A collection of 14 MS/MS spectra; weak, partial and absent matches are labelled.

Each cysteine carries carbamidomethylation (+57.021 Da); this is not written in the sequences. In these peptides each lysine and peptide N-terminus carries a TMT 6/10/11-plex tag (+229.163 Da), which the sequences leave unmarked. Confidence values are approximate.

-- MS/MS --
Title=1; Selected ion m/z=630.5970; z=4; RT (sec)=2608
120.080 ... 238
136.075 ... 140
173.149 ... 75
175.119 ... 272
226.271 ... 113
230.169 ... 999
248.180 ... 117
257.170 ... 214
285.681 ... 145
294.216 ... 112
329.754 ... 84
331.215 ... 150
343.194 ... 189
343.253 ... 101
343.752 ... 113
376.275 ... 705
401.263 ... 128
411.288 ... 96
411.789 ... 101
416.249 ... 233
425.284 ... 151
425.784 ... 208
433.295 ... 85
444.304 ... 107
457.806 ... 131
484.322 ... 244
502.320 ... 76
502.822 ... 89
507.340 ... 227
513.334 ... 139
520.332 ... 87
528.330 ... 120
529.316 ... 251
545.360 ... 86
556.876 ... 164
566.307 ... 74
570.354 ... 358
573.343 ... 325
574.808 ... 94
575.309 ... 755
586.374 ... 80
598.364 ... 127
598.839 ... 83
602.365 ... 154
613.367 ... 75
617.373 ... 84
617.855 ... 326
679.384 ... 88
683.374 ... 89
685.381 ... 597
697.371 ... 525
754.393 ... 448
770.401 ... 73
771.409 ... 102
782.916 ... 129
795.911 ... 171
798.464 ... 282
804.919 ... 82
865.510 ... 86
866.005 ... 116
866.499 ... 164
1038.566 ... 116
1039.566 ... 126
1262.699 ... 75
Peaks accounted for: 376.275 [y(1) +K] | 513.334 [y(2) +H] | 257.170 [y(2)++] | 570.354 [y(3) +G] | 285.681 [y(3)++] | 685.381 [y(4) +N(+0.98)] | 343.194 [y(4)++] | 798.464 [y(5) +L] | 294.216 [b(1)++ +K] | 416.249 [b(3)++ +ED] | 575.309 [b(7)++] | 1262.699 [b(8) +L] | 697.371 [b(9)++ +M] | 754.393 [b(10)++ +N] | 804.919 [b(11)++ +T] | 566.307 [b(7)-H2O++] | 795.911 [b(11)-H2O++] | 230.169 [tag ion]
Best match: KEDSSSGLMNTLLN(+0.98)GHK - high
Share of listed intensity explained: 50%

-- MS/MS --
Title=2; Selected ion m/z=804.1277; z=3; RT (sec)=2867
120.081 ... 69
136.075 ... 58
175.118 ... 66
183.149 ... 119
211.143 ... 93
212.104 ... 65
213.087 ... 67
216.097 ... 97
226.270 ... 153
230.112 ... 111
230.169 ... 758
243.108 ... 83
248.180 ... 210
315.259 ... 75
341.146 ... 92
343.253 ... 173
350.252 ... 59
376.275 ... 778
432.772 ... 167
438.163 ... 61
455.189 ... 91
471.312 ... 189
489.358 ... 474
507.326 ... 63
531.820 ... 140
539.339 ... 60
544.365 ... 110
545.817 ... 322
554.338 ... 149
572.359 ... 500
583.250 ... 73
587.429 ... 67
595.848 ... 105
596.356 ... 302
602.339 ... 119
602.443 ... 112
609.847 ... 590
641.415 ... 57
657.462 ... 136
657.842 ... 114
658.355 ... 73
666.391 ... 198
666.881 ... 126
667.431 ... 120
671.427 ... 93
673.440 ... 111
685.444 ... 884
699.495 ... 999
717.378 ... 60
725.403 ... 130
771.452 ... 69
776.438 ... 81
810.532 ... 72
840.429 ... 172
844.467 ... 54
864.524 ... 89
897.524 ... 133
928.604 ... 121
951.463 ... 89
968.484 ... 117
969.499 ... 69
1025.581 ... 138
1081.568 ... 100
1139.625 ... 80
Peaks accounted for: 376.275 [y(1) +K] | 489.358 [y(2) +L] | 602.443 [y(3) +L] | 699.495 [y(4) +P] | 350.252 [y(4)++] | 928.604 [y(6) +TQ] | 343.253 [b(1) +I] | 471.312 [b(2) +Q] | 572.359 [b(3) +T] | 685.444 [b(4) +L] | 897.524 [b(6) +PN(+0.98)] | 1025.581 [b(7) +Q] | 1139.625 [b(8) +N] | 810.532 [y(5)-NH3] | 667.431 [b(4)-H2O] | 315.259 [a(1)] | 544.365 [a(3)] | 183.149 [int LP-CO] | 211.143 [int LP] | 212.104 [int QT-H2O] | 213.087 [int PN(+0.98)] | 216.097 [int QS] | 230.112 [int QT] | 243.108 [int QN] | 341.146 [int PN(+0.98)Q] | 455.189 [int PN(+0.98)QN] | 583.250 [int PN(+0.98)QNQ] | 230.169 [tag ion]
Best match: IQTLPN(+0.98)QNQSQTQPLLK - fairly high
Share of listed intensity explained: 59%

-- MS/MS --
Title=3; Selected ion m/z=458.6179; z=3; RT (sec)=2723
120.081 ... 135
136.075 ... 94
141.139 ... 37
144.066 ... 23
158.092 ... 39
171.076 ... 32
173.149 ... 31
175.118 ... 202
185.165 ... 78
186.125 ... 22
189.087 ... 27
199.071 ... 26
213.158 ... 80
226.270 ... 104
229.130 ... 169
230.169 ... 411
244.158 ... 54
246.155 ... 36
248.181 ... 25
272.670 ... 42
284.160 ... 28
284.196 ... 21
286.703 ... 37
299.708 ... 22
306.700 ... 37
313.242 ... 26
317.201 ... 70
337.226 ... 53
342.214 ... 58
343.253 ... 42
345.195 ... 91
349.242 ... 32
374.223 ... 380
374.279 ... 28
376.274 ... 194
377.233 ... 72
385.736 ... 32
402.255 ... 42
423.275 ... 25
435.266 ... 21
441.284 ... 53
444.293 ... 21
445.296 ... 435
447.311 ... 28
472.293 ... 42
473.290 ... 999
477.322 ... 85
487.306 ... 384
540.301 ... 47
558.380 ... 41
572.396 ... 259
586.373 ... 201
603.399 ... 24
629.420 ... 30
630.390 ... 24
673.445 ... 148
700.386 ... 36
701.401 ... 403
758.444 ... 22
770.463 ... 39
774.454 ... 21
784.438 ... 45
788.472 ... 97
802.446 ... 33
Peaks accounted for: 376.274 [y(1) +K] | 572.396 [y(3) +LT(-18.01)] | 286.703 [y(3)++] | 673.445 [y(4) +T] | 337.226 [y(4)++] | 788.472 [y(5) +D] | 317.201 [b(1) +S] | 374.223 [b(2) +G] | 473.290 [b(3) +V] | 586.373 [b(4) +L] | 701.401 [b(5) +D] | 802.446 [b(6) +T] | 770.463 [y(5)-H2O] | 385.736 [y(5)-H2O++] | 784.438 [b(6)-H2O] | 445.296 [a(3)] | 558.380 [a(4)] | 774.454 [a(6)] | 185.165 [int VL-CO] | 213.158 [int VL] | 230.169 [tag ion]
Best match: SGVLDTLT(-18.01)K - low

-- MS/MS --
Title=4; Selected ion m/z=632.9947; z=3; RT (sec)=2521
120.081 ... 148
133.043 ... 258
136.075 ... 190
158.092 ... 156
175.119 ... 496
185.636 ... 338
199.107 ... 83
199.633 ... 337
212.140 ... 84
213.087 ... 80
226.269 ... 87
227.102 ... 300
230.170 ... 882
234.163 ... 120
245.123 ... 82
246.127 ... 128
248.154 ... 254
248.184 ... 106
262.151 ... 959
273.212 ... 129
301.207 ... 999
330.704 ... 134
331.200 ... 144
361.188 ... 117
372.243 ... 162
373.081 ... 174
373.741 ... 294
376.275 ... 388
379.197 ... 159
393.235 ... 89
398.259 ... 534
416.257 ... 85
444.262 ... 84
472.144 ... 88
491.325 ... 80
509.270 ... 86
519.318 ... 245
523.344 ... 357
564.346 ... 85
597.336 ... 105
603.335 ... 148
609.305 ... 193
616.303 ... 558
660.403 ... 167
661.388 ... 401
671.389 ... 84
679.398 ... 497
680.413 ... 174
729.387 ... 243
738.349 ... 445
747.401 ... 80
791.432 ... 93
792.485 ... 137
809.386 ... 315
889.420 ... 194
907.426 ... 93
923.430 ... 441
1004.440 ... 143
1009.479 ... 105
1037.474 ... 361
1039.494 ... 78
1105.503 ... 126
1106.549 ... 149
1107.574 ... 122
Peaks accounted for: no ion series assigned
Best match: no confident match

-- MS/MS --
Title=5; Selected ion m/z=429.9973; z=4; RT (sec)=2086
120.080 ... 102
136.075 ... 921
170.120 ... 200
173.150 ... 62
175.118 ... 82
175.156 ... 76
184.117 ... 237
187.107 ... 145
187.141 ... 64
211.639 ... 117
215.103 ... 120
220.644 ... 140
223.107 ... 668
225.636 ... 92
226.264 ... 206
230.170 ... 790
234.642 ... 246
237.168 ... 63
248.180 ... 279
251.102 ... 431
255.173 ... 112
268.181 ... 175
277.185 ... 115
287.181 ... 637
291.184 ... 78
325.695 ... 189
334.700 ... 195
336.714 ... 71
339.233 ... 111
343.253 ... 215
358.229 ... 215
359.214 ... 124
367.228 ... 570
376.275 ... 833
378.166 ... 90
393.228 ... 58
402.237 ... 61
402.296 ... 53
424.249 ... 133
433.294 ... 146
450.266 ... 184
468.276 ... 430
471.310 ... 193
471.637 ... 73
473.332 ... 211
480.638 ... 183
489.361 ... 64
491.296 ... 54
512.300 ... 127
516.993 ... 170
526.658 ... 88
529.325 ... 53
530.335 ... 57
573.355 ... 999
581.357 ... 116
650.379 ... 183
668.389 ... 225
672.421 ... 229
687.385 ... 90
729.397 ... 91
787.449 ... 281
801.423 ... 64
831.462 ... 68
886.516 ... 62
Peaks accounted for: 376.275 [y(1) +K] | 433.294 [y(2) +G] | 573.355 [y(4) +GT(-18.01)] | 287.181 [y(4)++] | 672.421 [y(5) +V] | 336.714 [y(5)++] | 787.449 [y(6) +D] | 886.516 [y(7) +V] | 367.228 [b(1) +H] | 184.117 [b(1)++] | 468.276 [b(2) +T] | 234.642 [b(2)++] | 581.357 [b(3) +L] | 291.184 [b(3)++] | 668.389 [b(4) +S] | 334.700 [b(4)++] | 831.462 [b(5) +Y] | 450.266 [b(2)-H2O] | 225.636 [b(2)-H2O++] | 650.379 [b(4)-H2O] | 325.695 [b(4)-H2O++] | 339.233 [a(1)] | 187.107 [int VD-CO] | 215.103 [int VD] | 223.107 [int SY-CO] | 251.102 [int SY] | 378.166 [int YVD] | 136.075 [imm(Y)] | 230.170 [tag ion]
Best match: HTLSYVDVGT(-18.01)GK - fairly high
Share of listed intensity explained: 69%

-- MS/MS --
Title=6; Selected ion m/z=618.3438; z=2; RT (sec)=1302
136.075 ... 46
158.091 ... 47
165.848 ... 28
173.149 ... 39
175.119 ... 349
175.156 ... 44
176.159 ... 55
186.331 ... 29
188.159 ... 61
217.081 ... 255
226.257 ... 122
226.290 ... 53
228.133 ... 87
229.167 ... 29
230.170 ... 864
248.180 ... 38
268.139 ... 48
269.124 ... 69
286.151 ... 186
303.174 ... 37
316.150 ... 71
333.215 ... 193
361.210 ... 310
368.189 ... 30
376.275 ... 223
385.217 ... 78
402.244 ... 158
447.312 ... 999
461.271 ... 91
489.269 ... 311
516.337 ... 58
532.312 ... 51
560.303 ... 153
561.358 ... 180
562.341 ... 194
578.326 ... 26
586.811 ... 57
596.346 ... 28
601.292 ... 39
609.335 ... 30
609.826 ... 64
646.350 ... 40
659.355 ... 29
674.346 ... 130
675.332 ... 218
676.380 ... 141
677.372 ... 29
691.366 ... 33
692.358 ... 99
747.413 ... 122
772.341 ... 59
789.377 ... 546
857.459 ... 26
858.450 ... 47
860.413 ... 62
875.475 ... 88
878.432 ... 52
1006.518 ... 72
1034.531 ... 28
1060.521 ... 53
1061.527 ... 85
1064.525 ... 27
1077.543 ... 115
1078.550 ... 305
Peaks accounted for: 376.275 [y(1) +K] | 447.312 [y(2) +A] | 562.341 [y(3) +N(+0.98)] | 676.380 [y(4) +N] | 747.413 [y(5) +A] | 875.475 [y(6) +Q] | 361.210 [b(1) +M] | 489.269 [b(2) +Q] | 560.303 [b(3) +A] | 674.346 [b(4) +N] | 789.377 [b(5) +N(+0.98)] | 860.413 [b(6) +A] | 659.355 [y(4)-NH3] | 858.450 [y(6)-NH3] | 772.341 [b(5)-NH3] | 333.215 [a(1)] | 461.271 [a(2)] | 532.312 [a(3)] | 646.350 [a(4)] | 609.335 [precursor-H2O++] | 609.826 [precursor-NH3++] | 230.170 [tag ion]
Best match: MQANN(+0.98)AK - fairly high
Share of listed intensity explained: 58%

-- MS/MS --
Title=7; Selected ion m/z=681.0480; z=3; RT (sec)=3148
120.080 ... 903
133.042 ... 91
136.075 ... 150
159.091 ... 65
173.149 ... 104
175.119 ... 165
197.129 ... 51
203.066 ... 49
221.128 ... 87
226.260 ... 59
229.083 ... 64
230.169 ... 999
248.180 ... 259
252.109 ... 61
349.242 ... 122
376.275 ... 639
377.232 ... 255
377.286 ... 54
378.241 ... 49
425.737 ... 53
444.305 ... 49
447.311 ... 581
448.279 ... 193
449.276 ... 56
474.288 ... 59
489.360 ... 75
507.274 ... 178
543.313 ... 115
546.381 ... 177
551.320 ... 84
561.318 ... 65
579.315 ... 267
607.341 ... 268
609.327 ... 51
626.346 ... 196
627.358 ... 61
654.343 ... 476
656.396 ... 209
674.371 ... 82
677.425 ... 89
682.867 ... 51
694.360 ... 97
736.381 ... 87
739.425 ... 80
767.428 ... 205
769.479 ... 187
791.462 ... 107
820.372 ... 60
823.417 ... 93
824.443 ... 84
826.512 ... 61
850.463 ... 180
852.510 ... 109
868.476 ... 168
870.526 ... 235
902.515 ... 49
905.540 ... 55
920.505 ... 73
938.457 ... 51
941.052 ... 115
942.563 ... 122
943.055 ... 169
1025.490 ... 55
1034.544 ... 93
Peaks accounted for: 376.275 [y(1) +K] | 447.311 [y(2) +A] | 546.381 [y(3) +V] | 677.425 [y(4) +M] | 791.462 [y(5) +N] | 920.505 [y(6) +E] | 1034.544 [y(7) +N] | 474.288 [b(2) +FP] | 543.313 [b(3) +S(-18.01)] | 656.396 [b(4) +L] | 769.479 [b(5) +L] | 870.526 [b(6) +T] | 561.318 [b(8)++ +HN] | 852.510 [b(6)-H2O] | 349.242 [a(1)] | 252.109 [int HN] | 120.080 [imm(F)] | 230.169 [tag ion]
Best match: FPS(-18.01)LLTHNENMVAK - fairly high
Share of listed intensity explained: 47%

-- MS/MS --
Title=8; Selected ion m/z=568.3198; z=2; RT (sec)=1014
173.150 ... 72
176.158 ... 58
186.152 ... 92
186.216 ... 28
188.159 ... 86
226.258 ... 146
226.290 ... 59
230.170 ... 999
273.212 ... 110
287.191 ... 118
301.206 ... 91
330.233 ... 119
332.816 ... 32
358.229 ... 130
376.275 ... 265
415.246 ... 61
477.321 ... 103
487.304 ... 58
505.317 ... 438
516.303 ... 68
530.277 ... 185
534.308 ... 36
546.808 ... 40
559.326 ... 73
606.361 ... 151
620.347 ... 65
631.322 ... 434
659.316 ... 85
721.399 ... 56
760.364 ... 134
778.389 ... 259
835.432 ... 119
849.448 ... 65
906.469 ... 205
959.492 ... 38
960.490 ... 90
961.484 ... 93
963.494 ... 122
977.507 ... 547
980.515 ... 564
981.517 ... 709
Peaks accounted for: 376.275 [y(1) +K] | 505.317 [y(2) +E] | 620.347 [y(3) +D] | 721.399 [y(4) +T] | 849.448 [y(6) +AG] | 287.191 [b(1) +G] | 358.229 [b(2) +A] | 415.246 [b(3) +G] | 516.303 [b(4) +T] | 631.322 [b(5) +D] | 760.364 [b(6) +E] | 487.304 [y(2)-H2O] | 330.233 [a(2)] | 230.170 [tag ion]
Best match: GAGTDEK - medium; GAGTN(+0.98)EK - very low

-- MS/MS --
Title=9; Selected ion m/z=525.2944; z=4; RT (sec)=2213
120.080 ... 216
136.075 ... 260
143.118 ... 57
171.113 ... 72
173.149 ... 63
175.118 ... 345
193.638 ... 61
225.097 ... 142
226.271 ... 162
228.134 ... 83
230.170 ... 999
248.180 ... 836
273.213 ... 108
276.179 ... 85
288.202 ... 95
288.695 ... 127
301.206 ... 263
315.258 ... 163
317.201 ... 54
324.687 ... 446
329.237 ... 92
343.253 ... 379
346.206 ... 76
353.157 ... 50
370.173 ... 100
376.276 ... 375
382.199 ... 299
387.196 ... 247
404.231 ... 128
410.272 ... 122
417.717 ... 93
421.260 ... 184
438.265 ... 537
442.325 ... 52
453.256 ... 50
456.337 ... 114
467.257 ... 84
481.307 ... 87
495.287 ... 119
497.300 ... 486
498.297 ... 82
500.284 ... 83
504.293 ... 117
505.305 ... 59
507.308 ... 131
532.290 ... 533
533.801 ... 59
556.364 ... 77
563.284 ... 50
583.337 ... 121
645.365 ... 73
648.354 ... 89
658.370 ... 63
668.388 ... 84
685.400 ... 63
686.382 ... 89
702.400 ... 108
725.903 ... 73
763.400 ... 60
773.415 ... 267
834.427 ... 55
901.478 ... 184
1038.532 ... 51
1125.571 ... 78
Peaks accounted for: 175.118 [y(1) +R] | 387.196 [y(3) +PD] | 500.284 [y(4) +I] | 686.382 [y(6) +SV] | 773.415 [y(7) +S] | 901.478 [y(8) +Q] | 1038.532 [y(9) +H] | 1125.571 [y(10) +S] | 563.284 [y(10)++] | 317.201 [b(1) +S] | 404.231 [b(2) +S] | 532.290 [b(3) +Q] | 645.365 [b(4) +I] | 702.400 [b(5) +G] | 370.173 [y(3)-NH3] | 504.293 [a(3)] | 228.134 [int GAV] | 353.157 [int SHQ] | 230.170 [tag ion]
Best match: SSQIGAVVSHQSSVIPDR at M+2 - fairly high
Share of listed intensity explained: 33%

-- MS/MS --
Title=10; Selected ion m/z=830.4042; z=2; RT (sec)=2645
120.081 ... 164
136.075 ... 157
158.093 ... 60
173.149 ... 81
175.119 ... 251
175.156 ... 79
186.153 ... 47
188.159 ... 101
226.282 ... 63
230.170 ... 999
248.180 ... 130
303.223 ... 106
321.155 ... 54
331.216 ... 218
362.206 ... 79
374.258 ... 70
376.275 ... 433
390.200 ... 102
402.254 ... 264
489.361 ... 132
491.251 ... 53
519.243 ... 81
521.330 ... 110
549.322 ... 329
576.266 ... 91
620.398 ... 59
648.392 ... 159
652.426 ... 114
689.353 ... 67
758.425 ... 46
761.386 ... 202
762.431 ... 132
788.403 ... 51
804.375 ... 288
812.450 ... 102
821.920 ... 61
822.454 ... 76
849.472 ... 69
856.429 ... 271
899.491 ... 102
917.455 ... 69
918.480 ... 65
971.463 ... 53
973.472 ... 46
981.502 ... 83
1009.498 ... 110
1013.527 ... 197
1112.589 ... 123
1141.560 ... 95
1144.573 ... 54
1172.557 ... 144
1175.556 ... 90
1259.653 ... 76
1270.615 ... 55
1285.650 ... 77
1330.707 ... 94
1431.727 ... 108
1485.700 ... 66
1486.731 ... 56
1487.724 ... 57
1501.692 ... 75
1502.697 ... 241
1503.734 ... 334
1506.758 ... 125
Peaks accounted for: 175.119 [y(1) +R] | 856.429 [y(7)] | 971.463 [y(8) +N(+0.98)] | 1141.560 [y(10) +GI] | 1270.615 [y(11) +E] | 390.200 [b(1) +C] | 519.243 [b(2) +E] | 576.266 [b(3) +G] | 689.353 [b(4) +I] | 804.375 [b(5) +N(+0.98)] | 917.455 [b(6) +I] | 1175.556 [b(9) +SGN] | 1485.700 [b(11) +FY] | 158.093 [y(1)-NH3] | 321.155 [y(2)-NH3] | 362.206 [a(1)] | 491.251 [a(2)] | 120.081 [imm(F)] | 136.075 [imm(Y)] | 230.170 [tag ion]
Best match: CEGIN(+0.98)ISGNFYR - high
Share of listed intensity explained: 37%

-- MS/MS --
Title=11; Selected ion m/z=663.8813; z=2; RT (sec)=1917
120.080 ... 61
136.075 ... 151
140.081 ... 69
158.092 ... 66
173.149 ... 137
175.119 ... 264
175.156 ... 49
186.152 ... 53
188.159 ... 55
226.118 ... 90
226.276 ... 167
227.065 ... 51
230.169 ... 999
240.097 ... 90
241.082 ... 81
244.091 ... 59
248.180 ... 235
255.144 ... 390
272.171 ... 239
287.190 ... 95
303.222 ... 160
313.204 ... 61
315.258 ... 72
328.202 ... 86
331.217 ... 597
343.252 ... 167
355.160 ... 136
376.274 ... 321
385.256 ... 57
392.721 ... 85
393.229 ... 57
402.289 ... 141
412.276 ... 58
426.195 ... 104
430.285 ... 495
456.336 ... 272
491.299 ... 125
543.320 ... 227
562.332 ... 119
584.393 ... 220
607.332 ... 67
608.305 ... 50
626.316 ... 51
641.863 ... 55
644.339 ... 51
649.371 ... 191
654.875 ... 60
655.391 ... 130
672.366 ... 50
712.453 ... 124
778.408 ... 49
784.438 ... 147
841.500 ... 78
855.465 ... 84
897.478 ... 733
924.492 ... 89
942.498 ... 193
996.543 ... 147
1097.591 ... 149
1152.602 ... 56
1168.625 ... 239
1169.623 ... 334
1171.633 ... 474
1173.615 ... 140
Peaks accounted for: 175.119 [y(1) +R] | 272.171 [y(2) +P] | 385.256 [y(3) +L] | 543.320 [y(5) +AS] | 672.366 [y(6) +E] | 897.478 [y(8) +PQ] | 996.543 [y(9) +V] | 331.217 [b(1) +T] | 430.285 [b(2) +V] | 655.391 [b(4) +PQ] | 784.438 [b(5) +E] | 942.498 [b(7) +AS] | 158.092 [y(1)-NH3] | 255.144 [y(2)-NH3] | 412.276 [b(2)-H2O] | 924.492 [b(7)-H2O] | 303.222 [a(1)] | 402.289 [a(2)] | 654.875 [precursor-H2O++] | 226.118 [int PQ] | 355.160 [int PQE] | 426.195 [int PQEA] | 626.316 [int PQEASL] | 230.169 [tag ion]
Best match: TVPQEASLPR - high
Share of listed intensity explained: 53%

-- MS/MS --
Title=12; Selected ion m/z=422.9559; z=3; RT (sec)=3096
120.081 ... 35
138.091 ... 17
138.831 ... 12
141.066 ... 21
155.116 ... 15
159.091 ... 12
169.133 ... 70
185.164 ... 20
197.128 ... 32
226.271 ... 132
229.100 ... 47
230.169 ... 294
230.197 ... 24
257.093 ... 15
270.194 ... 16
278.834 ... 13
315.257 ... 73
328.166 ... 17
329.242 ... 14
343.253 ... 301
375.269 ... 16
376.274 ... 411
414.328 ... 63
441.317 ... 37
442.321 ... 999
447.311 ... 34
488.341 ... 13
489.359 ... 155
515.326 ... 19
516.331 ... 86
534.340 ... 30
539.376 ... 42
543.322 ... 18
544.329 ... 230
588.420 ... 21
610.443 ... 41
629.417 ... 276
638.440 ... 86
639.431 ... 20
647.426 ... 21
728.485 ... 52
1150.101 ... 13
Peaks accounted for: 376.274 [y(1) +K] | 447.311 [y(2) +A] | 516.331 [y(3) +S(-18.01)] | 629.417 [y(4) +L] | 728.485 [y(5) +V] | 343.253 [b(1) +L] | 442.321 [b(2) +V] | 539.376 [b(3) +P] | 638.440 [b(4) +V] | 315.257 [a(1)] | 414.328 [a(2)] | 610.443 [a(4)] | 141.066 [int S(-18.01)A] | 169.133 [int VP-CO] | 197.128 [int VP] | 230.169 [tag ion]
Best match: LVPVLS(-18.01)AK - fairly high
Share of listed intensity explained: 75%

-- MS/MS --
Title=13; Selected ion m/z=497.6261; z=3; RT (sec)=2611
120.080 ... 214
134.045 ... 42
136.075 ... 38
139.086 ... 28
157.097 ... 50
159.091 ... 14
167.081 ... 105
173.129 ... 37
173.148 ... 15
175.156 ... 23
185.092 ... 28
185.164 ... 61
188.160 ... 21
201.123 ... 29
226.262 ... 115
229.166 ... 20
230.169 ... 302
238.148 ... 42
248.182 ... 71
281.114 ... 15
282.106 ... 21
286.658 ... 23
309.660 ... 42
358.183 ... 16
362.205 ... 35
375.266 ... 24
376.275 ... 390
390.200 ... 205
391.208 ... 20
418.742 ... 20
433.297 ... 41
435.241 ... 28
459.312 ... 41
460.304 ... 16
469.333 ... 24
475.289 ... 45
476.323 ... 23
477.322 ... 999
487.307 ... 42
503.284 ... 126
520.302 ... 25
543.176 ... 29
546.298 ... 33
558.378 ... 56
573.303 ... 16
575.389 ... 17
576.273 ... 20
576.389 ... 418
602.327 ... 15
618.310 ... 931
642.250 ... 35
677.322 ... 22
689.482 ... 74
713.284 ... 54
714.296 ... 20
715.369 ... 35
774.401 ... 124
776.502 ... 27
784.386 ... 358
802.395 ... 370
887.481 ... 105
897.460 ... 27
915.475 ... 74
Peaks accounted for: 376.275 [y(1) +K] | 477.322 [y(2) +T] | 576.389 [y(3) +V] | 776.502 [y(5) +SL] | 390.200 [b(1) +C] | 503.284 [b(2) +L] | 618.310 [b(3) +D] | 715.369 [b(4) +P] | 802.395 [b(5) +S] | 915.475 [b(6) +L] | 459.312 [y(2)-H2O] | 558.378 [y(3)-H2O] | 784.386 [b(5)-H2O] | 897.460 [b(6)-H2O] | 362.205 [a(1)] | 475.289 [a(2)] | 774.401 [a(5)] | 887.481 [a(6)] | 157.097 [int PS-CO] | 167.081 [int PS-H2O] | 173.129 [int SL-CO] | 185.092 [int PS] | 201.123 [int SL] | 230.169 [tag ion]
Best match: CLDPSLVTK - high
Share of listed intensity explained: 78%

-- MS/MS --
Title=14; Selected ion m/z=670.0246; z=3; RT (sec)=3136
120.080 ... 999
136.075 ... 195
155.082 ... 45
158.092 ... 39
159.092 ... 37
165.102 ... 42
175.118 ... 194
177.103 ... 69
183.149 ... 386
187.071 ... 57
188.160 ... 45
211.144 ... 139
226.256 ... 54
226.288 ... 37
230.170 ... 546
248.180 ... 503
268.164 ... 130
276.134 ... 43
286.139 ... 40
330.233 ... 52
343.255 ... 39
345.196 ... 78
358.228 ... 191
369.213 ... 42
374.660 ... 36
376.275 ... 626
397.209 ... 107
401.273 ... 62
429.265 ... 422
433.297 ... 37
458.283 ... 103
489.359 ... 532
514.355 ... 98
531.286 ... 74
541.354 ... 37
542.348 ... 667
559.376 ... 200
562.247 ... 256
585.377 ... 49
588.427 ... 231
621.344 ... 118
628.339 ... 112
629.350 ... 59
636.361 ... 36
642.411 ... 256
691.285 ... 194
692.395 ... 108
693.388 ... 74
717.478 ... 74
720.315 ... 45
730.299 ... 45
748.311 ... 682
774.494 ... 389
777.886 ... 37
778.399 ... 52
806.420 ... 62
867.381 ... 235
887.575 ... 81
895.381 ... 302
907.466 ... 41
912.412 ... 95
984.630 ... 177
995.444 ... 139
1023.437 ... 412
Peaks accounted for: 376.275 [y(1) +K] | 489.359 [y(2) +I] | 588.427 [y(3) +V] | 774.494 [y(5) +GE] | 887.575 [y(6) +L] | 984.630 [y(7) +P] | 562.247 [b(3) +GCD] | 691.285 [b(4) +E] | 748.311 [b(5) +G] | 895.381 [b(6) +F] | 1023.437 [b(7) +Q] | 730.299 [b(5)-H2O] | 720.315 [a(5)] | 867.381 [a(6)] | 995.444 [a(7)] | 183.149 [int PL-CO] | 187.071 [int EG] | 211.144 [int PL] | 268.164 [int PLG] | 276.134 [int FQ] | 286.139 [int GEV] | 397.209 [int PLGE] | 120.080 [imm(F)] | 230.170 [tag ion]
Best match: GCDEGFQPLGEVIK at M+1 - high
Share of listed intensity explained: 60%

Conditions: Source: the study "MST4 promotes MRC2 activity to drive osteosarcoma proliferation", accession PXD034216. Species sampled: Homo sapiens. The study examines how the kinase MST4 drives osteosarcoma cell proliferation. SaOS-2 osteosarcoma cells overexpressing MST4 were compared with empty-vector control cells (three dish replicates each) by TMT-labelled quantitative proteomics, with follow-up PRM validation and siRNA knockdown of candidate proteins. Conditions of this sample: strain: SaOS-2; material: osteosarcoma cells; tmt mix: MST4 overexpression and empty vector control, three replicates each. The peptides result from digestion with trypsin. Peptides were fragmented with HCD and the spectra were recorded on Orbitrap Fusion.